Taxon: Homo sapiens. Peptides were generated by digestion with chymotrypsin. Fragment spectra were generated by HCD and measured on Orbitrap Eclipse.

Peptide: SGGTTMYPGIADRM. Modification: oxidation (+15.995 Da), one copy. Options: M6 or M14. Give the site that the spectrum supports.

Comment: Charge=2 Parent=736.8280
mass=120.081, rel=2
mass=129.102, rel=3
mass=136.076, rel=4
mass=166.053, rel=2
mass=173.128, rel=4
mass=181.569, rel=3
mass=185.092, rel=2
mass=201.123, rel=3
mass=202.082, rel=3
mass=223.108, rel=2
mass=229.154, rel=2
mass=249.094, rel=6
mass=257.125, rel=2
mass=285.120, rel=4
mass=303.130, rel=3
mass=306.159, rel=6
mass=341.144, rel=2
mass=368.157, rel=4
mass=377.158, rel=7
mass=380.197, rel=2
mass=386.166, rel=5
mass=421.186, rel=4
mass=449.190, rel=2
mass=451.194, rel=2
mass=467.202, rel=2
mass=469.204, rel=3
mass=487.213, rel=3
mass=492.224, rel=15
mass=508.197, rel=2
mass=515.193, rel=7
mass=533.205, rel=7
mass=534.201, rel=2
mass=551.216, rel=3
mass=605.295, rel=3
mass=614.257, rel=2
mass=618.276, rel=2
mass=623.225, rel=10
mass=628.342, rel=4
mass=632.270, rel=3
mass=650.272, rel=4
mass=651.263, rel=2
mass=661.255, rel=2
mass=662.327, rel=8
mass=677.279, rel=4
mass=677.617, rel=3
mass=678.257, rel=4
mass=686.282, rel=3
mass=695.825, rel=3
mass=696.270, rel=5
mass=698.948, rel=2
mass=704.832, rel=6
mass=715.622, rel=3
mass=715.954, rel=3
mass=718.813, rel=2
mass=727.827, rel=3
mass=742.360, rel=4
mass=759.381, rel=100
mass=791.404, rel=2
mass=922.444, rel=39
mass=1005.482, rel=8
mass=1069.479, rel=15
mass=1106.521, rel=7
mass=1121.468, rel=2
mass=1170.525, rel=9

The signal assigned to y4+ at 492.224, y7+ at 759.381 and y8+ at 922.444 is compatible with M6 and not with M14. The site is M6, and the peptide is written SGGTTM[Oxidation]YPGIADRM.

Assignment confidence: very high, 99%
Peaks accounted for: 306.159 y2+, 421.186 y3+, 492.224 y4+, 662.327 y6+, 759.381 y7+, 380.197 y7++, 922.444 y8+, 1069.479 y9+, 1170.525 y10+, 202.082 b3+, 303.130 b4+, 551.216 b6+, 742.360 y7-NH3+, 1005.482 y9-CH4SO+, 285.120 b4-H2O+, 386.166 b5-H2O+, 487.213 b6-CH4SO+, 533.205 b6-H2O+, 696.270 b7-H2O+, 704.832 parent-CH4SO++, 727.827 parent-H2O++, 136.076 imm Y